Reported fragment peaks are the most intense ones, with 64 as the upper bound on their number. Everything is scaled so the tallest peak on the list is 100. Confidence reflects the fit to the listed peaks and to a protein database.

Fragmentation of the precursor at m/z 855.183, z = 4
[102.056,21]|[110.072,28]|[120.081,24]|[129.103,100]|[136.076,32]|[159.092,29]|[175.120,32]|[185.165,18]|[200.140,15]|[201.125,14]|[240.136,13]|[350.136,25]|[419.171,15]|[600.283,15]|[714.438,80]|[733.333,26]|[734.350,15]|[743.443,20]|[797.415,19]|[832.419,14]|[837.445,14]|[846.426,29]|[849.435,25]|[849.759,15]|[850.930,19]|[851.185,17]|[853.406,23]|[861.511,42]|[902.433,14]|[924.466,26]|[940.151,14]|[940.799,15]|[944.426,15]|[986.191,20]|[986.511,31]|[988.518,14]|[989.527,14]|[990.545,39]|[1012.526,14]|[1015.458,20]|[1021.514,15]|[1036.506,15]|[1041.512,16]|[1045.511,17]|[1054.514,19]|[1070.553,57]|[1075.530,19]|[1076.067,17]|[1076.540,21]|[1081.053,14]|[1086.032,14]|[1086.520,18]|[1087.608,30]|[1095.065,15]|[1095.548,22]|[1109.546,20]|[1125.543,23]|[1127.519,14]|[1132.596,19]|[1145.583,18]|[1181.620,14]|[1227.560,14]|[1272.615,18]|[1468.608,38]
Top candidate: AYDLHMNVALENAKIENDEEKEFPMLVVR
P(correct): 90%
Modified residues: none; Formula: C150H237N39O48S2; Matched intensity: 35%; Backbone bonds with an ion: 13 of 28; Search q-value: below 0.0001; Protein's organism: Methanococcus maripaludis; Stretches of unproven order: A1-D3, L4-H5, M6-V8, N12-A13, I15-E19, E20-K21, P24-V28
Ion assignments: 102.056 imm(E) | 110.072 imm(H) | 120.081 imm(F) | 136.076 imm(Y) | 175.120 y1 | 350.136 b3 | 600.283 b5 | 714.438 y6 | 850.930 precursor-NH3++++ | 851.185 precursor-NH3++++ M+1 | 861.511 y7 | 924.466 y15++ | 940.151 y24+++ | 944.426 b8 | 988.518 y16++ | 990.545 y8 | 1015.458 b9 | 1081.053 y18++ | 1086.032 b19++ | 1145.583 y19++

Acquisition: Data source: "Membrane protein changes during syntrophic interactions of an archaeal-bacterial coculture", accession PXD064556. The study covers Nitratidesulfovibrio vulgaris str. Hildenborough and Methanococcus maripaludis S2. Recorded for this sample: material: whole cells; medium: CCMA medium, anaerobic, 37 °C; time: stationary phase. The protease used was trypsin. Instrument used: Orbitrap Exploris 480. Fragmentation used: HCD.